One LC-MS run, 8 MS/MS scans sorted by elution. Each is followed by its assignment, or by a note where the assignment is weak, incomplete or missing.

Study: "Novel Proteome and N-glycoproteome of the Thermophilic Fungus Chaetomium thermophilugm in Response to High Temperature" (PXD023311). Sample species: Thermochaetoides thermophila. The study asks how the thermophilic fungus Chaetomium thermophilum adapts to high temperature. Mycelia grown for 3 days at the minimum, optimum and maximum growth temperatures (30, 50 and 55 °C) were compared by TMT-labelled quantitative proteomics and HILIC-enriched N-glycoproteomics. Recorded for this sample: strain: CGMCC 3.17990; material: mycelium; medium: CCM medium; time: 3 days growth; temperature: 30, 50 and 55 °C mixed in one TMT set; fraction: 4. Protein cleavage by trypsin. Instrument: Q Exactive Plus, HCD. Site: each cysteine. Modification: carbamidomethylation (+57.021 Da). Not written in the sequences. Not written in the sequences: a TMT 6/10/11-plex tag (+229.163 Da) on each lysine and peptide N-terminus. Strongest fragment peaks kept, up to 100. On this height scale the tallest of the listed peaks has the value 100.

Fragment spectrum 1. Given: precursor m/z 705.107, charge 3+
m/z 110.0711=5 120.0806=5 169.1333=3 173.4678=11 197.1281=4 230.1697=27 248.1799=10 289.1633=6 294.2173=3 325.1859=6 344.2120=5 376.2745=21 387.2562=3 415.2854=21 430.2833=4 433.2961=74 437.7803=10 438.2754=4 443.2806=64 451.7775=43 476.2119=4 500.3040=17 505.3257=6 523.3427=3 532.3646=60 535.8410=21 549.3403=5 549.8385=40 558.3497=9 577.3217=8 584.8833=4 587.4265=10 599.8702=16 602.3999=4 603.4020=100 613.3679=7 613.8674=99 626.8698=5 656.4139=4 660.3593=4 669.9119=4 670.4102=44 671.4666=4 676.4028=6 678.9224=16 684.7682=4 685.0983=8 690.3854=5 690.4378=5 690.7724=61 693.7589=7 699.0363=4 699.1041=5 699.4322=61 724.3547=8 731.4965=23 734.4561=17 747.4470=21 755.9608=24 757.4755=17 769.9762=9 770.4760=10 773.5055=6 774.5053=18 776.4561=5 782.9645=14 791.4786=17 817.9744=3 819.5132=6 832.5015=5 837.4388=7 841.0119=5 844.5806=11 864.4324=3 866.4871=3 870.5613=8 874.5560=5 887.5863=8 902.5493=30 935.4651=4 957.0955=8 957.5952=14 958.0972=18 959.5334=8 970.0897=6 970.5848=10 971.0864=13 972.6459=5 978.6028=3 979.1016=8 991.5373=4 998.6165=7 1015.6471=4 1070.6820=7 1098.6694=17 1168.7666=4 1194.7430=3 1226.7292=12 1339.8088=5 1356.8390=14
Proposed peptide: KWEIVPWNIIK
Est. probability: 60%
Competing matches: KWEIVPWINIK [30%]
These differ by one swap of neighbours.
Observed mass: 2112.299 Da
Labelled peaks, assuming the first: 230.17 = tag ion; 294.22 = b1²⁺; 376.27 = y1; 387.26 = b2²⁺; 451.78 = b3²⁺; 549.34 = b5-NH3²⁺; 587.43 = b1; 699.10 = p-H2O³⁺; 773.51 = b2; 874.56 = a3; 902.55 = b3

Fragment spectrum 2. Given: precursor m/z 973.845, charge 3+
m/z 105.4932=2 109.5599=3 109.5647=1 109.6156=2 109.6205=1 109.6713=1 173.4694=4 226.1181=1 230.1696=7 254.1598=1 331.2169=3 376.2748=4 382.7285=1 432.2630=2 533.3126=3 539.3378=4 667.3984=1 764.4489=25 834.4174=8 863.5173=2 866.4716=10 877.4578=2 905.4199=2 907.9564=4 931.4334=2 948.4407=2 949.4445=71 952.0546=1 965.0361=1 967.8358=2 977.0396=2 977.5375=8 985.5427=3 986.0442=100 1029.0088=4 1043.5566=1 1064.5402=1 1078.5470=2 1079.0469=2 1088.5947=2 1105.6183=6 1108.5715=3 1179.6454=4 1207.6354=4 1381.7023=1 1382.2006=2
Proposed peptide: TTTWDDPRLPSSLDQNVPQYK
Est. probability: 99%
Competing matches: none close
PTMs: only the fixed ones
Monoisotopic mass: 2918.5180 Da
Bonds covered: 11 of 20
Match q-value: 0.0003
Protein match: E3 ubiquitin-protein ligase RSP5 (RSP5, G0S9J5)
Observed mass: 2918.513 Da
Labelled peaks: 226.12 = int. PQ; 230.17 = tag ion; 254.16 = int. PR; 331.22 = b1; 376.27 = y1; 382.73 = y4²⁺; 432.26 = b2; 533.31 = b3; 539.34 = y2; 667.40 = y3; 764.45 = y4; 834.42 = b5; 863.52 = y5; 907.96 = b14²⁺; 931.43 = b6-H2O; 949.44 = b6; 967.84 = p-H2O³⁺; 977.04 = y15-H2O²⁺; 977.54 = y15-NH3²⁺; 986.04 = y15²⁺; 1029.01 = b16²⁺; 1043.56 = y16²⁺; 1078.55 = b17²⁺; 1079.05 = b17²⁺ 13C; 1088.59 = y7-NH3; 1105.62 = y7

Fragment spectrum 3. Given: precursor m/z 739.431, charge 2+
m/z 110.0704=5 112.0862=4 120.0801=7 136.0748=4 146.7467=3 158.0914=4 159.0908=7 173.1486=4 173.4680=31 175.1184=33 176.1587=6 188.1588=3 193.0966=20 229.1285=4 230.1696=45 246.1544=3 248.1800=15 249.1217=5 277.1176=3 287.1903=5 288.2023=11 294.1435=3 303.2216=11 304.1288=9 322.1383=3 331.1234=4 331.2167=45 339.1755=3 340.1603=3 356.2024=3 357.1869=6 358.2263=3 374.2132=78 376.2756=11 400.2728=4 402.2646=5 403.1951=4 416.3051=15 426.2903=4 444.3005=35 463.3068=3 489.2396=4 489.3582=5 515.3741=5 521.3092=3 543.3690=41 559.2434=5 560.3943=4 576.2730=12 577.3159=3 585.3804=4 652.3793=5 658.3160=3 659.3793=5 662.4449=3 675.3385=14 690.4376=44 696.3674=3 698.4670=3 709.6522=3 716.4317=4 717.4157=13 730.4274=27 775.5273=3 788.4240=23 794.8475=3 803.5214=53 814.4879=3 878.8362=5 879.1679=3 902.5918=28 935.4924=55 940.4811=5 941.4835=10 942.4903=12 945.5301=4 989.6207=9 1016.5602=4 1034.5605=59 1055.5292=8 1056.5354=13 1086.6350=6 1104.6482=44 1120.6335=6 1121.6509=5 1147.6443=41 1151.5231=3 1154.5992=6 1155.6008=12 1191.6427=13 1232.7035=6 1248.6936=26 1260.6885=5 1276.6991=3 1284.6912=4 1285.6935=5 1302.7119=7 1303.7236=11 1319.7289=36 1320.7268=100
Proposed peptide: TIVFLVSDQAR
Est. probability: 99%
Competing matches: none close
PTMs: only the fixed ones
Monoisotopic mass: 1476.8503 Da
Bonds covered: 10 of 10
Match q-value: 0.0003
Protein match: Uncharacterized protein (CTHT_0071030, G0SFJ2)
Observed mass: 1476.847 Da
Labelled peaks: 112.09 = imm R-NH3; 120.08 = imm F; 158.09 = y1-NH3; 175.12 = y1; 229.13 = y2-NH3; 230.17 = tag ion; 246.15 = y2; 303.22 = a1; 331.12 = int. SDQ; 331.22 = b1; 356.20 = y3-H2O; 357.19 = y3-NH3; 374.21 = y3; 416.31 = a2; 426.29 = b2-H2O; 444.30 = b2; 489.24 = y4; 515.37 = a3; 543.37 = b3; 559.24 = y5-NH3; 576.27 = y5; 658.32 = y6-NH3; 662.44 = a4; 675.34 = y6; 690.44 = b4; 730.43 = p-H2O²⁺; 775.53 = a5; 788.42 = y7; 803.52 = b5; 902.59 = b6; 935.49 = y8; 989.62 = b7; 1034.56 = y9; 1086.64 = b8-H2O; 1104.65 = b8; 1147.64 = y10; 1232.70 = b9
Probably mixed in: ELLIQYSDIR/2 at m/z 739.93, with 288.20 = y2; 585.38 = b3; 698.47 = b4; 1120.63 = y9; 1191.64 = b8

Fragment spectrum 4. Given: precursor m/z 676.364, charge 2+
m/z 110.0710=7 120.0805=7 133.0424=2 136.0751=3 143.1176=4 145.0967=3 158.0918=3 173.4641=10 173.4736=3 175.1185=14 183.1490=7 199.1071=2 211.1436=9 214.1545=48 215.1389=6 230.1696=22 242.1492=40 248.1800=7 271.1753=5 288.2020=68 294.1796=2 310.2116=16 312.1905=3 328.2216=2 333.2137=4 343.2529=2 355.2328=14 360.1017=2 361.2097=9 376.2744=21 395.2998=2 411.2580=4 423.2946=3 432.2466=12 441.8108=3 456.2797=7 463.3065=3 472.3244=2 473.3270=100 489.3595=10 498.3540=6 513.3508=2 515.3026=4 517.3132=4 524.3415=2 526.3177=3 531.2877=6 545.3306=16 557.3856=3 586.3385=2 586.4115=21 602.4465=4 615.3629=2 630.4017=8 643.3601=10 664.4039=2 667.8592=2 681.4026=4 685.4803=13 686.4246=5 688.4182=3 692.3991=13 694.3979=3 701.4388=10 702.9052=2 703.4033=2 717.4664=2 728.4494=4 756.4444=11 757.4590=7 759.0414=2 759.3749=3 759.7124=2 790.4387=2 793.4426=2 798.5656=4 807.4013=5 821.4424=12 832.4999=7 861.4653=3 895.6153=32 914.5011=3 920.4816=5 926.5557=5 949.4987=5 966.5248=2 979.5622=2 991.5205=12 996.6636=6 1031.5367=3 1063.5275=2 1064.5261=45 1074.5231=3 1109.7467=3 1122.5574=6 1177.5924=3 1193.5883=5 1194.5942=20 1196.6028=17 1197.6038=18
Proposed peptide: MALFEQDLR
Est. probability: 99%
Competing matches: none close
PTMs: only the fixed ones
Monoisotopic mass: 1350.7169 Da
Bonds covered: 8 of 8
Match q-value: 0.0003
Protein match: Uncharacterized protein (CTHT_0026480, G0S6J9)
Observed mass: 1350.713 Da
Labelled peaks: 120.08 = imm F; 158.09 = y1-NH3; 175.12 = y1; 230.17 = tag ion; 271.18 = y2-NH3; 288.20 = y2; 333.21 = a1; 361.21 = b1; 432.25 = b2; 531.29 = y4; 545.33 = b3; 664.40 = a4; 692.40 = b4; 793.44 = a5; 807.40 = y6; 821.44 = b5; 920.48 = y7; 949.50 = b6; 991.52 = y8; 1064.53 = b7

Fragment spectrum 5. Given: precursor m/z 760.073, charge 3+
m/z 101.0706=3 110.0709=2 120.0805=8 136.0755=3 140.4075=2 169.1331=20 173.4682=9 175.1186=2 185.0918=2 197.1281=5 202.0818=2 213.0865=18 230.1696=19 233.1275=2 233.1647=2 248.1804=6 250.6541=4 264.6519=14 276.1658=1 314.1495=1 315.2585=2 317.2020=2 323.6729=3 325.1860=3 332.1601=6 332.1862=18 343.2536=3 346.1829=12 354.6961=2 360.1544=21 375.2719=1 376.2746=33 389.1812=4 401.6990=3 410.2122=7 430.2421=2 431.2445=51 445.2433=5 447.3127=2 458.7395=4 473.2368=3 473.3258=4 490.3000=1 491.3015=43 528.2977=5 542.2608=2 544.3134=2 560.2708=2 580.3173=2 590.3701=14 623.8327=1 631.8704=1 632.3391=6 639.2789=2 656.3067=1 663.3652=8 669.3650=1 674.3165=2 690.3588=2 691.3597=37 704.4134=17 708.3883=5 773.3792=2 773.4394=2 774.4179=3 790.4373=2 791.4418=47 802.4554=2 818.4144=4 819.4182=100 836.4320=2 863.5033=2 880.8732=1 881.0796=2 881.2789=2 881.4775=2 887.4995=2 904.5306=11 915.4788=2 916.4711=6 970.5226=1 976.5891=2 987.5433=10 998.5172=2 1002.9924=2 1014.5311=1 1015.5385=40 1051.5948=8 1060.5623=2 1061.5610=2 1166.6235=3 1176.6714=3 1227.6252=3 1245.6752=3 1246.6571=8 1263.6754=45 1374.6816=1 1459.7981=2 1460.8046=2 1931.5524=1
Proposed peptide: SNPYQPVPDFLSNVDK
Est. probability: 99%
Competing matches: none close
PTMs: only the fixed ones
Monoisotopic mass: 2277.2047 Da
Bonds covered: 15 of 15
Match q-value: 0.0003
Protein match: homocitrate synthase (CTHT_0044760, G0S969)
Observed mass: 2277.197 Da
Labelled peaks: 101.07 = imm Q; 120.08 = imm F; 136.08 = imm Y; 169.13 = int. PV-CO; 185.09 = int. PD-CO; 197.13 = int. PV; 202.08 = int. SN; 213.09 = int. PD; 230.17 = tag ion; 317.20 = b1; 325.19 = int. QPV; 360.15 = int. PDF; 376.27 = y1; 389.18 = int. PYQ; 431.24 = b2; 473.24 = int. PDFL; 491.30 = y2; 528.30 = b3; 560.27 = int. PDFLS; 590.37 = y3; 623.83 = y9-NH3²⁺; 632.34 = y9²⁺; 663.37 = a4; 674.32 = int. PDFLSN; 691.36 = b4; 704.41 = y4; 773.44 = y5-H2O; 774.42 = y5-NH3; 791.44 = y5; 819.42 = b5; 887.50 = y6-NH3; 904.53 = y6; 915.48 = y14-H2O²⁺; 916.47 = b6; 987.54 = a7; 998.52 = b7-NH3; 1015.54 = b7; 1051.59 = y7; 1166.62 = y8; 1227.63 = b9; 1245.68 = y9-H2O; 1246.66 = y9-NH3; 1263.68 = y9; 1374.68 = b10; 1459.80 = y11; 1460.80 = y11 13C

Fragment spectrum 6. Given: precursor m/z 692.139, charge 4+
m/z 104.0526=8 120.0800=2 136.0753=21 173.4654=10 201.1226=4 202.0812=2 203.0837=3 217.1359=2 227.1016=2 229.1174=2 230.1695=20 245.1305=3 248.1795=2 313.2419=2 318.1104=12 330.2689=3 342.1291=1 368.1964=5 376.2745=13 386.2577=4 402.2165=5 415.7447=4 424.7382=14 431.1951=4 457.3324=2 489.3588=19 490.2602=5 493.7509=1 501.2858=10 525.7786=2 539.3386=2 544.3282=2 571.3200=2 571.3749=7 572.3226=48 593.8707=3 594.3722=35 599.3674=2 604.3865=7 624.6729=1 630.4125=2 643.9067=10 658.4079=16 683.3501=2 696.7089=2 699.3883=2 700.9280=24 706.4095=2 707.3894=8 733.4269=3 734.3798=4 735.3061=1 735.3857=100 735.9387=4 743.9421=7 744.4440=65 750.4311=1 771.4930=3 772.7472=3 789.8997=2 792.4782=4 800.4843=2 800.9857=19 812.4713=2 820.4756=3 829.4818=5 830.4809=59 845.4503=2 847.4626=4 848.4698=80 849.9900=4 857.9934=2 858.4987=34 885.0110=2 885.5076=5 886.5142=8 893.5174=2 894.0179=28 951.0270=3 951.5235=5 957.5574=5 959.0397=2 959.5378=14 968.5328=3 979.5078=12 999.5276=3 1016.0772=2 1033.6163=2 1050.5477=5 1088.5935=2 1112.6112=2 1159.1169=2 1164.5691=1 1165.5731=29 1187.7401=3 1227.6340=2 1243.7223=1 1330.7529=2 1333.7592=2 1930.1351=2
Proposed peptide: GDVAYLMADISNVKPEDIK
Est. probability: 99%
Competing matches: none close
PTMs: only the fixed ones
Monoisotopic mass: 2764.5290 Da
Bonds covered: 17 of 18
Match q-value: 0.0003
Protein match: 2-oxoglutarate reductase (CTHT_0028080, G0S7G7)
Observed mass: 2764.527 Da
Labelled peaks: 104.05 = imm M; 136.08 = imm Y; 201.12 = int. IS; 202.08 = int. SN; 203.08 = int. MA; 217.14 = int. LM-CO; 227.10 = int. PE; 229.12 = int. DI; 230.17 = tag ion; 245.13 = int. LM; 318.11 = int. MAD; 342.13 = int. PED; 376.27 = y1; 402.22 = b2; 415.74 = y5²⁺; 431.20 = int. LMAD; 457.33 = int. VK; 489.36 = y2; 501.29 = b3; 544.33 = a4; 571.37 = int. NVK; 572.32 = b4; 594.37 = y6²⁺; 604.39 = y3; 643.91 = y7²⁺; 658.41 = int. SNVK; 699.39 = int. KPED; 700.93 = y8²⁺; 707.39 = a5; 733.43 = y4; 735.39 = b5; 744.44 = y9²⁺; 792.48 = y10-NH3²⁺; 800.99 = y10²⁺; 812.47 = y5-H2O; 820.48 = a6; 830.48 = y5; 848.47 = b6; 849.99 = y11-NH3²⁺; 858.50 = y11²⁺; 885.01 = y12-H2O²⁺; 885.51 = y12-NH3²⁺; 894.02 = y12²⁺; 951.03 = y13-NH3²⁺; 951.52 = y13-NH3²⁺ 13C; 959.54 = y13²⁺; 968.53 = b14²⁺; 979.51 = b7; 1016.08 = y14²⁺; 1050.55 = b8; 1165.57 = b9; 1187.74 = y6

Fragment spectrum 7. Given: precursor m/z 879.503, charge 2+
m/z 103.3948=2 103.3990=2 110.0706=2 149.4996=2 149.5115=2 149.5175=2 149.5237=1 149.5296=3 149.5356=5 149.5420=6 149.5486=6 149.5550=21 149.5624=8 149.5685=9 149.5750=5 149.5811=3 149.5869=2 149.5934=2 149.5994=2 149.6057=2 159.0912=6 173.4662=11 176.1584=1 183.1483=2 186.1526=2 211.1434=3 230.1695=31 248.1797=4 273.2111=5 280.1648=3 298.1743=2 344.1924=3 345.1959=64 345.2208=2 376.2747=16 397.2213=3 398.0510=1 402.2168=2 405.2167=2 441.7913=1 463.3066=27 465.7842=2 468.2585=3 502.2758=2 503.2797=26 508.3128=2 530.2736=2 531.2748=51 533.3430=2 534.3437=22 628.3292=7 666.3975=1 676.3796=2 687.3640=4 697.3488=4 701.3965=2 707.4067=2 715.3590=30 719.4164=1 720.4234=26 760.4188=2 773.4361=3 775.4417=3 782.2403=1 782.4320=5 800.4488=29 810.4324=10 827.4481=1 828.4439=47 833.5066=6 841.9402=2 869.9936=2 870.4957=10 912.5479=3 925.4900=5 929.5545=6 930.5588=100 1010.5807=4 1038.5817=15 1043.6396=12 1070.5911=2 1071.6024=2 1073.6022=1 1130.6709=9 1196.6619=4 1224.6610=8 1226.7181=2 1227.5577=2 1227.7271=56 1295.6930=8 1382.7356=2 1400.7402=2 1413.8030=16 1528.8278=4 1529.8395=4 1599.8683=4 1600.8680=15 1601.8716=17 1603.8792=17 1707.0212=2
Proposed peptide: DWPSLPLWASK
Est. probability: 99%
Competing matches: none close
PTMs: only the fixed ones
Monoisotopic mass: 1756.9918 Da
Bonds covered: 10 of 10
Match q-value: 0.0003
Protein match: NmrA-like domain-containing protein (CTHT_0062230, G0SE31)
Observed mass: 1756.991 Da
Labelled peaks: 159.09 = imm W; 183.15 = int. LP-CO; 211.14 = int. LP; 230.17 = tag ion; 280.16 = int. PSL-H2O; 298.17 = int. PSL; 345.20 = b1; 376.27 = y1; 397.22 = int. PLW; 463.31 = y2; 465.78 = y6²⁺; 468.26 = int. PLWA; 503.28 = a2; 508.31 = int. PSLPL; 531.27 = b2; 534.34 = y3; 628.33 = b3; 687.36 = a4; 697.35 = b4-H2O; 707.41 = y10²⁺; 715.36 = b4; 720.42 = y4; 800.45 = a5; 810.43 = b5-H2O; 828.44 = b5; 833.51 = y5; 870.50 = p-H2O²⁺; 912.55 = y6-H2O; 925.49 = b6; 930.56 = y6; 1010.58 = a7; 1038.58 = b7; 1043.64 = y7; 1130.67 = y8; 1196.66 = a8; 1224.66 = b8; 1227.73 = y9; 1295.69 = b9; 1382.74 = b10; 1413.80 = y10

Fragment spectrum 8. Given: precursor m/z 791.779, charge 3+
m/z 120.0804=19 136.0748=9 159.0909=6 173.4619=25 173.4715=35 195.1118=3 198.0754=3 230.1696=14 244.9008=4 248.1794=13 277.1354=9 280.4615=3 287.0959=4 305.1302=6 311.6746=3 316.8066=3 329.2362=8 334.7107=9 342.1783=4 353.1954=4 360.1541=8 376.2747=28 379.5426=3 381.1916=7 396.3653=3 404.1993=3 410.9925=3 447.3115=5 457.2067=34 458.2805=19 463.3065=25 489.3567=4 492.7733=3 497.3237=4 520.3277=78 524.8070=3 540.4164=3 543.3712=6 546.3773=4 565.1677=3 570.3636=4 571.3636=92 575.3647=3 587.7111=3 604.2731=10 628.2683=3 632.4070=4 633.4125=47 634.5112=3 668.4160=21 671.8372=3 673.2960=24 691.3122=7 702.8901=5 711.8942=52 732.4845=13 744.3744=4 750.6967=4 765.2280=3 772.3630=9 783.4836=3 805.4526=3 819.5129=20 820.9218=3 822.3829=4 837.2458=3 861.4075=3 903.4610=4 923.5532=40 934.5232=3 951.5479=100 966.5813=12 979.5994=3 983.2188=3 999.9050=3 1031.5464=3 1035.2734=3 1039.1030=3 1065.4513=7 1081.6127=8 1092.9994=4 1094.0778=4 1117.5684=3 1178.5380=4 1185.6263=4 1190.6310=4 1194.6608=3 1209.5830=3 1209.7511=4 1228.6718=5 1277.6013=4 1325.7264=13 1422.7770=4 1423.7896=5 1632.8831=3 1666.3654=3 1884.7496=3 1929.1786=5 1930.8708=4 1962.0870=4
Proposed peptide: VELPPWPPFDFSVLGSK
Est. probability: 99%
Competing matches: none close
PTMs: only the fixed ones
Monoisotopic mass: 2372.3186 Da
Bonds covered: 15 of 16
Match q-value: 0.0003
Protein match: Uncharacterized protein (CTHT_0012030, G0S119)
Observed mass: 2372.315 Da
Labelled peaks: 120.08 = imm F; 159.09 = imm W; 195.11 = int. PP; 230.17 = tag ion; 329.24 = b1; 342.18 = int. PPF; 360.15 = int. PFD; 376.27 = y1; 381.19 = int. PPW; 457.21 = int. PPFD; 458.28 = b2; 463.31 = y2; 520.33 = y3; 543.37 = a3; 571.36 = b3; 604.27 = int. PPFDF; 633.41 = y4; 668.42 = b4; 702.89 = y11-H2O²⁺; 711.89 = y11²⁺; 732.48 = y5; 819.51 = y6; 923.55 = a6; 951.55 = b6; 966.58 = y7; 1081.61 = y8; 1228.67 = y9; 1325.73 = y10; 1422.78 = y11; 1423.79 = y11 13C